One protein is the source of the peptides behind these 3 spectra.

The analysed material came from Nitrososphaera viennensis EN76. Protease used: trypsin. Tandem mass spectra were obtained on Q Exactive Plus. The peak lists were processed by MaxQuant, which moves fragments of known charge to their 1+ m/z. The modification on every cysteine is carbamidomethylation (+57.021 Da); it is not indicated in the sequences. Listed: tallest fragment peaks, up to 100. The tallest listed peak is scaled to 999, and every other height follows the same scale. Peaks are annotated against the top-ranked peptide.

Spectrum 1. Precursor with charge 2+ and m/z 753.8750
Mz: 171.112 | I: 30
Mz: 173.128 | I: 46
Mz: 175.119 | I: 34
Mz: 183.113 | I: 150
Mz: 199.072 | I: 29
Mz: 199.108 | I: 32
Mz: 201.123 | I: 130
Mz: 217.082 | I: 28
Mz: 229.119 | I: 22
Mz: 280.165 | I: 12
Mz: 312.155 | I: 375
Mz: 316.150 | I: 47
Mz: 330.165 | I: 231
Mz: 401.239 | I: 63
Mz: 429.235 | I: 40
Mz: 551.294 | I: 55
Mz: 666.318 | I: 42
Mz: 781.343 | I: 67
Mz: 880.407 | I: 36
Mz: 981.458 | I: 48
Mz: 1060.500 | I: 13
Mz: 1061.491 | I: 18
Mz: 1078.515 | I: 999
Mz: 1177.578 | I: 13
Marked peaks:
| m/z | ion |
|---|---|
| 175.119 | y1 |
| 551.294 | y5 |
| 666.318 | y6 |
| 781.343 | y7 |
| 880.407 | y8 |
| 981.458 | y9 |
| 1078.515 | y10 |
| 1177.578 | y11 |
| 201.123 | b2 |
| 330.165 | b3 |
| 429.235 | b4 |
| 1060.500 | y10-H2O |
| 1061.491 | y10-NH3 |
| 183.113 | b2-H2O |
| 312.155 | b3-H2O |
| 173.128 | a2 |
| 401.239 | a4 |
| 171.112 | internal PT-CO |
| 199.072 | internal SE-H2O |
| 199.108 | internal PT |
| 217.082 | internal SE |
| 229.119 | internal EV |
| 316.150 | internal SEV |
Hits: {"LSEVPTVDDYAAAR": 0.99}

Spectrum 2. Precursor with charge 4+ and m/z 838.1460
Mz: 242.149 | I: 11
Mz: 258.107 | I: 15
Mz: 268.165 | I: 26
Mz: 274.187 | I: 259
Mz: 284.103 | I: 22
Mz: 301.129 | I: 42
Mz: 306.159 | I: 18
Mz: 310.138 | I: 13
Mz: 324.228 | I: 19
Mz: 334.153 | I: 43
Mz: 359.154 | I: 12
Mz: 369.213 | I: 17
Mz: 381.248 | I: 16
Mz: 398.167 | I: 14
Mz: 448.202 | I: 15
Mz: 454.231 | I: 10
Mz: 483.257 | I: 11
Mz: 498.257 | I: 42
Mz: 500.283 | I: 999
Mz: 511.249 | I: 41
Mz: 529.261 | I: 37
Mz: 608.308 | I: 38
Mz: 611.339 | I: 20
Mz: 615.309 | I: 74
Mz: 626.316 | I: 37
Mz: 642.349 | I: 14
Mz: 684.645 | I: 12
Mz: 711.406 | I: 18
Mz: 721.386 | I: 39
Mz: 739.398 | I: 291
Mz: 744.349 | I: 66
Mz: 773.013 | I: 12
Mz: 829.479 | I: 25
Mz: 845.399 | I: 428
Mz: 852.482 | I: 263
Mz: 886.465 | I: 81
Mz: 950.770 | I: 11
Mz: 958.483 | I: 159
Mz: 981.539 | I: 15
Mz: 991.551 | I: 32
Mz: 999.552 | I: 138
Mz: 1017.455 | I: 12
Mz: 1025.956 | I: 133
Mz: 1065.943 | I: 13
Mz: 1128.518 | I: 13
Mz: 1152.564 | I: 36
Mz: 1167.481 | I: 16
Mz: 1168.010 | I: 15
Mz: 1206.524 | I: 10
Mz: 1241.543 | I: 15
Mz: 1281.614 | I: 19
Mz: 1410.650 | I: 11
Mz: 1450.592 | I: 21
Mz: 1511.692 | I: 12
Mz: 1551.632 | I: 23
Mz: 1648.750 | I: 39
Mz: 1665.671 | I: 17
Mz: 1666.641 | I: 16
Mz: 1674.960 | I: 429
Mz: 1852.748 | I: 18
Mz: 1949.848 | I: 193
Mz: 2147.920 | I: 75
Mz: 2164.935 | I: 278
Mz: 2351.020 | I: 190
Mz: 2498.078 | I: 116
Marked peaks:
| m/z | ion |
|---|---|
| 274.187 | y2 |
| 500.283 | y4 |
| 615.309 | y5 |
| 744.349 | y6 |
| 845.399 | y7 |
| 958.483 | y8 |
| 1152.564 | y10 |
| 1281.614 | y11 |
| 1410.650 | y12 |
| 1511.692 | y13 |
| 1648.750 | y14 |
| 1949.848 | y17 |
| 1025.956 | y18++ |
| 2164.935 | y19 |
| 2351.020 | y20 |
| 2498.078 | y21 |
| 324.228 | b3 |
| 381.248 | b4 |
| 611.339 | b6 |
| 739.398 | b8 |
| 852.482 | b9 |
| 999.552 | b10 |
| 950.770 | b26+++ |
| 483.257 | y4-NH3 |
| 2147.920 | y19-NH3 |
| 721.386 | b8-H2O |
| 981.539 | b10-H2O |
| 711.406 | a8 |
| 242.149 | internal GAI |
| 258.107 | internal EGA |
| 268.165 | internal PLG |
| 301.129 | internal WN |
| 306.159 | internal FW-CO |
| 334.153 | internal FW |
| 359.154 | internal TEGA |
| 369.213 | internal PLGT |
| 498.257 | internal PLGTE |
Hits: {"IPLGTEGAIFWNTGDEHTEEGHITEDPEVR": 0.99}

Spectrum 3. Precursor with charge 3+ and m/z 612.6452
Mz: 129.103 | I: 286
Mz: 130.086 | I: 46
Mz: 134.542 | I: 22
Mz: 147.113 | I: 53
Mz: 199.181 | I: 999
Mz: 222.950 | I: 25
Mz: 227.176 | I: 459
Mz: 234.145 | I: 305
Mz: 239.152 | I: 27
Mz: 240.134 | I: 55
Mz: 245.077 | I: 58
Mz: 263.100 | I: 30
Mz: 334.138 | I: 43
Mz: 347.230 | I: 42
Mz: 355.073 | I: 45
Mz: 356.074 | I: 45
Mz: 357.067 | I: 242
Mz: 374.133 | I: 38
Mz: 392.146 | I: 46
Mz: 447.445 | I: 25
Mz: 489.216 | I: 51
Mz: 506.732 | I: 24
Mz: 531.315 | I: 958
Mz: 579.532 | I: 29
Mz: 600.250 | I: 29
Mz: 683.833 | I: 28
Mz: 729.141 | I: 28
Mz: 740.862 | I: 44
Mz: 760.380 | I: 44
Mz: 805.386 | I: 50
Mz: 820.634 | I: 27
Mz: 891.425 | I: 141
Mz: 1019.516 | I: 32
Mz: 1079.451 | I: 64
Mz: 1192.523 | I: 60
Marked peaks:
| m/z | ion |
|---|---|
| 147.113 | y1 |
| 234.145 | y2 |
| 347.230 | y3 |
| 531.315 | y5 |
| 760.380 | y7 |
| 891.425 | y8 |
| 1019.516 | y9 |
| 740.862 | y13++ |
| 805.386 | y14++ |
| 227.176 | b2 |
| 129.103 | y1-H2O |
| 130.086 | y1-NH3 |
| 199.181 | a2 |
| 245.077 | internal ED |
| 334.138 | internal DFA |
| 374.133 | internal EDF-H2O |
| 392.146 | internal EDF |
| 489.216 | internal KMND |
Hits: {"LLEDFAQKMNDPSLSK": 0.99}

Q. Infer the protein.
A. 2-oxoacid oxidoreductase (ferredoxin) (NVIE_029480, A0A060HUY1).

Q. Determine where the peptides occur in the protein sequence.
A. LSEVPTVDDYAAAR (104-117), LLEDFAQKMNDPSLSK (153-168), IPLGTEGAIFWNTGDEHTEEGHITEDPEVR (471-500).

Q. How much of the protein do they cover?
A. 9% of the protein: 60 of 648 residues.